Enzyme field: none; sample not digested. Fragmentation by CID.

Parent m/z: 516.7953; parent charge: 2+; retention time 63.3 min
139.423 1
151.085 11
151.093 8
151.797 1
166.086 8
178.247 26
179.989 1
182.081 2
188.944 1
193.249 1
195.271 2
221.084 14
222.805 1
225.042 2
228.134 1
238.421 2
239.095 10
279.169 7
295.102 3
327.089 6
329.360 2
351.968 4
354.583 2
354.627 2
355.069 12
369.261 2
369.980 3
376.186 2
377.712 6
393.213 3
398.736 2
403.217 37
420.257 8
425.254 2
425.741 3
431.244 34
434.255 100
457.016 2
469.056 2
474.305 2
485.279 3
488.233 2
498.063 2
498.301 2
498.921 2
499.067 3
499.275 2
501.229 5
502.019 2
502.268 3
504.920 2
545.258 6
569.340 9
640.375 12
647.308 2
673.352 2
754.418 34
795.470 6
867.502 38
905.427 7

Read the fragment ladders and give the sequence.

Precursor record: m/z 516.7953 | charge 2+ | neutral mass 1031.576 Da.

Stepping through the y ions from the C-terminus, beginning from water plus a proton (19.018):
y1 166.086: +147.068 = F
y2 279.169: +113.083 = L/I
y3 393.213: +114.044 = N
MH+ - last y ion: 639.37 = a stretch of undetermined residues

b ladder, starting at 1.007 for a proton, read from the N-terminus:
b ion 369.261: +368.254 = a stretch of undetermined residues
b ion 498.301: +129.040 = E
b ion 569.340: +71.039 = A
b ion 640.375: +71.035 = A
b ion 754.418: +114.043 = N
b ion 867.502: +113.084 = L/I
The last b ion falls 147.07 short of MH+ minus water, which corresponds to F

Partial sequence: [368.254]EAANLF. Leu and Ile weigh the same, so both are written L.

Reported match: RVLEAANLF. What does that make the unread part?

- RVL: calculated 368.254, observed 368.254
Calculated mass 1031.576 Da; observed 1031.576 Da.

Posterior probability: 99%
Labelled peaks:
- 166.086: y1
- 228.134: int NL
- 279.169: y2
- 369.261: b3
- 376.186: y3-NH3
- 377.712: b7++
- 393.213: y3
- 425.254: b8-H2O++
- 425.741: b8-NH3++
- 434.255: b8++
- 498.301: b4
- 569.340: b5
- 640.375: b6
- 647.308: y6-NH3
- 754.418: b7
- 867.502: b8